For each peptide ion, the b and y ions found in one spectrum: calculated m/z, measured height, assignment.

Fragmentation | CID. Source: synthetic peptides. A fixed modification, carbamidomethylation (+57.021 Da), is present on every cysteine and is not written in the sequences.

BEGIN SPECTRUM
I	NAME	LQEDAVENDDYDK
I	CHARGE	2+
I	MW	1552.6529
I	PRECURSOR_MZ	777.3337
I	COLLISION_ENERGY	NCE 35
 m/z (Th)    height       Ion
  242.150        12        b2
  262.140         3        y2
  371.193         9        b3
  385.154         1     y6 2+
  425.203         8        y3
  449.675         1     y7 2+
  486.219        10        b4
  499.209         1     y8 2+
  540.230        14        y4
  557.257        12        b5
  592.241         1    y10 2+
  655.257        11        y5
  656.325        34        b6
  720.792         7    y12 2+
  769.300        39        y6
  785.368         3        b7
  898.342       100        y7
  899.411        45        b8
  997.411        46        y8
 1014.437         7        b9
 1068.448        25        y9
 1129.464         8       b10
 1183.475        33       y10
 1292.528         3       b11
 1312.518        77       y11
 1407.555         5       b12
 1440.576         1       y12
END SPECTRUM

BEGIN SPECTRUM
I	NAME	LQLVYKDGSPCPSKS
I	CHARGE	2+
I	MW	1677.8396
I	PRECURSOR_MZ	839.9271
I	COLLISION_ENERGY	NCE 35
 m/z (Th)    height       Ion
  234.145         1        y2
  242.150        12        b2
  321.177         2        y3
  355.234        37        b3
  410.187         1     y8 2+
  418.230        32        y4
  454.302        12        b4
  459.258         3     b8 2+
  551.301         3    b10 2+
  578.260         5        y5
  613.280         7    y11 2+
  617.366        13        b5
  631.316         1    b11 2+
  662.814        11    y12 2+
  675.313        53        y6
  719.356        78    y13 2+
  723.358         2    b13 2+
  745.461         5        b6
  762.345        13        y7
  783.385        10    y14 2+
  787.406        12    b14 2+
  819.367        34        y8
  860.488        25        b7
  917.509        12        b8
  934.393        52        y9
 1004.541        37        b9
 1062.488        52       y10
 1101.594         2       b10
 1225.552       100       y11
 1261.625        35       b11
 1324.620        36       y12
 1358.677         1       b12
 1437.704        25       y13
 1445.709         6       b13
END SPECTRUM

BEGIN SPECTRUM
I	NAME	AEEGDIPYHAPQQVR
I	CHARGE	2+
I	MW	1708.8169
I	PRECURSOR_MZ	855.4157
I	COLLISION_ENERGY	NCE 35
 m/z (Th)    height       Ion
  274.187         1        y2
  330.130         1        b3
  387.151         1        b4
  402.246         1        y3
  418.230         4     y7 2+
  499.762         1     y8 2+
  502.178         7        b5
  530.305         1        y4
  542.241         1    b10 2+
  548.288         9     y9 2+
  604.830        24    y10 2+
  615.262         8        b6
  627.357        49        y5
  662.344         1    y11 2+
  690.855         7    y12 2+
  698.394        30        y6
  712.315         1        b7
  718.826         1    b13 2+
  755.376        12    y13 2+
  768.360         1    b14 2+
  819.897         3    y14 2+
  835.453        18        y7
  875.378         2        b8
  998.517         6        y8
 1012.437        13        b9
 1083.474        24       b10
 1095.569       100        y9
 1208.653         5       y10
 1308.585         1       b12
 1323.680         1       y11
 1380.702         1       y12
 1436.644         1       b13
 1509.745         1       y13
 1535.713         4       b14
END SPECTRUM

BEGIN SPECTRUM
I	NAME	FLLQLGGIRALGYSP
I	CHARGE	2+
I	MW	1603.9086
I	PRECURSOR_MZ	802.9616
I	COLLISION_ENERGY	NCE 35
 m/z (Th)    height       Ion
  261.160         2        b2
  366.166         1        y3
  374.244         2        b3
  382.208         1     y7 2+
  423.187         3        y4
  467.261         1     y9 2+
  495.772         1    y10 2+
  499.811         1     b9 2+
  502.302         3        b4
  535.329         1    b10 2+
  536.271         3        y5
  552.314         1    y11 2+
  591.872         3    b11 2+
  607.309         3        y6
  615.386         9        b5
  616.343         3    y12 2+
  620.382         4    b12 2+
  672.408         7        b6
  672.885         7    y13 2+
  701.914        35    b13 2+
  729.427         2    y14 2+
  729.429         2        b7
  745.430       100    b14 2+
  763.410        13        y7
  842.513         7        b8
  876.494         4        y8
  933.515         7        y9
  990.537        22       y10
  998.615         8        b9
 1069.652         8       b10
 1103.621         7       y11
 1182.736        35       b11
 1231.679         3       y12
 1239.757         8       b12
 1344.763         1       y13
 1402.821        34       b13
 1489.853         5       b14
END SPECTRUM

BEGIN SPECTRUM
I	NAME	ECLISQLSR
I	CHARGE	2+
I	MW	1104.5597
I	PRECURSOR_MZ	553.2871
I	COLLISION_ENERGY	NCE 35
 m/z (Th)    height       Ion
  175.119         3        y1
  252.150         1     y4 2+
  262.151        17        y2
  290.081         5        b2
  352.208         1     y6 2+
  375.235        14        y3
  403.165         6        b3
  408.751         2     y7 2+
  488.766         3     y8 2+
  503.294        11        y4
  516.249         9        b4
  590.326       100        y5
  603.281         1        b5
  703.410        22        y6
  731.339         1        b6
  816.494        14        y7
  844.423         3        b7
  931.455         1        b8
  976.524         1        y8
END SPECTRUM

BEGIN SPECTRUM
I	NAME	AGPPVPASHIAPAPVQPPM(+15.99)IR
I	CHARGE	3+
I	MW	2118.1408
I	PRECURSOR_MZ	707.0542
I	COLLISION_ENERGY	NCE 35
 m/z (Th)    height       Ion
  226.119         2        b3
  266.649         1     y4 2+
  288.203         1        y2
  315.176         6     y5 2+
  323.171         2        b4
  379.205         3     y6 2+
  407.714         1     b9 2+
  422.240        11        b5
  464.256         2    b10 2+
  477.266        74     y8 2+
  499.775        14    b11 2+
  512.784         2     y9 2+
  519.293         1        b6
  532.291         7        y4
  548.301         7    b12 2+
  561.310        44    y10 2+
  583.819        75    b13 2+
  590.330         3        b7
  596.829         4    y11 2+
  629.344        65        y5
  632.346        11    b14 2+
  653.371         1    y12 2+
  677.362         1        b8
  681.880        50    b15 2+
  721.900         1    y13 2+
  745.909       100    b16 2+
  757.403        24        y6
  765.417         2    y14 2+
  794.436         4    b17 2+
  800.935         1    y15 2+
  814.421         2        b9
  849.461        33    y16 2+
  856.471         5        y7
  898.996         4    y17 2+
  916.480         1    b19 2+
  927.505         3       b10
  947.522        24    y18 2+
  953.524        46        y8
  973.022         3    b20 2+
  996.048         2    y19 2+
  998.542        38       b11
 1024.559         4    y20 2+
 1024.561         4        y9
 1095.595         1       b12
 1121.614         9       y10
 1166.632        32       b13
 1192.651         1       y11
 1263.684         1       b14
 1362.753         2       b15
 1490.811         4       b16
END SPECTRUM

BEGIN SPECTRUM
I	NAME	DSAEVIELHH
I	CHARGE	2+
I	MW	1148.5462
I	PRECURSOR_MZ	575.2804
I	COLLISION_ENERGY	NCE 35
 m/z (Th)    height       Ion
  203.066         1        b2
  274.103         4        b3
  293.136         5        y2
  324.677         1     y5 2+
  374.211         2     y6 2+
  403.146        28        b4
  406.220        16        y3
  438.732         6     y7 2+
  474.251        26     y8 2+
  502.214        31        b5
  517.767        16     y9 2+
  535.262        47        y4
  615.298        13        b6
  648.346       100        y5
  744.341         7        b7
  747.415        59        y6
  857.425         4        b8
  876.457        20        y7
  947.495         6        y8
  994.484        15        b9
 1034.526         1        y9
END SPECTRUM